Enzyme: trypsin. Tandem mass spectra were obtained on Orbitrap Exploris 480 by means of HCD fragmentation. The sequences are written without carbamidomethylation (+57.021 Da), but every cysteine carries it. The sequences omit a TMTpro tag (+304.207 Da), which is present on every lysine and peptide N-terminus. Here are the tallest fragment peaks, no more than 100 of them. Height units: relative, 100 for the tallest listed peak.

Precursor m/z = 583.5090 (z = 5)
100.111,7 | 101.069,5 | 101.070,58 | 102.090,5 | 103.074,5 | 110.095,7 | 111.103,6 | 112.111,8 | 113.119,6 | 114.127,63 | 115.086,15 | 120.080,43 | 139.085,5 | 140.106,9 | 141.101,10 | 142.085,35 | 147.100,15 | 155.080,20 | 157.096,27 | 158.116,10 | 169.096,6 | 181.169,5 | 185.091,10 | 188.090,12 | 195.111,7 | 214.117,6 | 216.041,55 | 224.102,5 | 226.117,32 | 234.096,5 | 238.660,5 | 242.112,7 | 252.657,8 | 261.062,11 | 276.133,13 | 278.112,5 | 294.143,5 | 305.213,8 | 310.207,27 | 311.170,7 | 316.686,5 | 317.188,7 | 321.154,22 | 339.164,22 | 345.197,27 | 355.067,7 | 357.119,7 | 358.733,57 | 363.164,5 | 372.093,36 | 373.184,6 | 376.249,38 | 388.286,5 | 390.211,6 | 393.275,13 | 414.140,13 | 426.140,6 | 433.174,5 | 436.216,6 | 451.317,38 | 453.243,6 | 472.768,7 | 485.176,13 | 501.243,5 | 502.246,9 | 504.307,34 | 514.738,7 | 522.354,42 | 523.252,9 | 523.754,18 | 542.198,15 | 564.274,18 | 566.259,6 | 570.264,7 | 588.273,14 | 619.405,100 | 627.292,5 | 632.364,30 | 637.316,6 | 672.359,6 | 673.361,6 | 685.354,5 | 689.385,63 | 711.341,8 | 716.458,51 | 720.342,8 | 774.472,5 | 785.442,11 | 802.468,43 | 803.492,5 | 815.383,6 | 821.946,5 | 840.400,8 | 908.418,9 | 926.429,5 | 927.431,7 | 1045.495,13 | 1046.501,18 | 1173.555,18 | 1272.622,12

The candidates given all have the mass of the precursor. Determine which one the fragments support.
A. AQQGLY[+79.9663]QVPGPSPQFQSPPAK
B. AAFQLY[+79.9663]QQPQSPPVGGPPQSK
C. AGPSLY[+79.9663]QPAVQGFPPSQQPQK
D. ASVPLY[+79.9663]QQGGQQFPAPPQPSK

A, AQQGLY[+79.9663]QVPGPSPQFQSPPAK.

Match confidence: 99%
Annotated peaks: 101.070 imm. Q, 120.080 imm. F, 216.041 imm. Y(ph), 224.102 GPS-H2O internal, 242.112 GPS internal, 305.213 tag ion, 310.207 y3++, 339.164 PGPS internal, 358.733 y4++, 363.164 FQS internal, 373.184 PQF internal, 376.249 b1, 414.140 GLY[+79.9663] internal, 436.216 PGPSP internal, 451.317 y1, 485.176 LY[+79.9663]Q internal, 501.243 PQFQ internal, 504.307 b2, 522.354 y2, 542.198 QGLY[+79.9663] internal, 564.274 PGPSPQ internal, 588.273 PQFQS internal, 619.405 y3, 632.364 b3, 672.359 b4-NH3, 689.385 b4, 716.458 y4, 774.472 a5, 785.442 b5-NH3, 802.468 b5, 803.492 y5, 1045.495 b6, 1173.555 b7, 1272.622 b8